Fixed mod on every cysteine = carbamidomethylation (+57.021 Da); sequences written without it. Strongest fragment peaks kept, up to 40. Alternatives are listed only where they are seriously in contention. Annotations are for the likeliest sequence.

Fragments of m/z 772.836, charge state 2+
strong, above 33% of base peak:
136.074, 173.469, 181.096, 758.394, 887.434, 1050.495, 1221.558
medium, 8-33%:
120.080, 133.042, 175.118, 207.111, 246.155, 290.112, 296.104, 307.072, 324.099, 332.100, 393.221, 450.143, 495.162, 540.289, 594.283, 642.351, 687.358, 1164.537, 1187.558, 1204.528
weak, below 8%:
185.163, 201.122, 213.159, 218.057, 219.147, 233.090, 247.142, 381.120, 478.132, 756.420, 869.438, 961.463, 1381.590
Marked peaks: y(1) +R at 175.118, y(2) +A at 246.155, y(3) +F at 393.221, y(4) +F at 540.289, y(5) +F at 687.358, y(6) +A at 758.394, y(7) +E at 887.434, y(8) +Y at 1050.495, y(9) +N at 1164.537, y(10) +G at 1221.558, y(11) +C at 1381.590, b(2) +YC at 324.099, b(3) +G at 381.120, b(4) +N at 495.162, y(10)-17 at 1204.528, b(4)-17 at 478.132, a(2) at 296.104, CG internal at 218.057, CGN internal at 332.100, immonium F at 120.080, immonium C(cam) at 133.042, immonium Y at 136.074
First choice: YCGNYEAFFFAR
Confidence: high
Runners-up: none
Formula: C73H93N17O19S | Explained intensity: 67% | Source protein: SH3 domain-binding glutamic acid-rich-like protein (ROHU_011789, A0A498LJ34) | Residues: 75-86 | Organism: Labeo rohita | Measured neutral mass: 1543.657 Da

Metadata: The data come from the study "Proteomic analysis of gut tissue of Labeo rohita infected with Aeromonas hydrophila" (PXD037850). Organism of origin: Labeo rohita. The sample: material: intestine tissue; treatment: vehicle (PBS injection); time: 48 hours post infection. Proteolysis: trypsin. Instrument and fragmentation method: Orbitrap Fusion, HCD.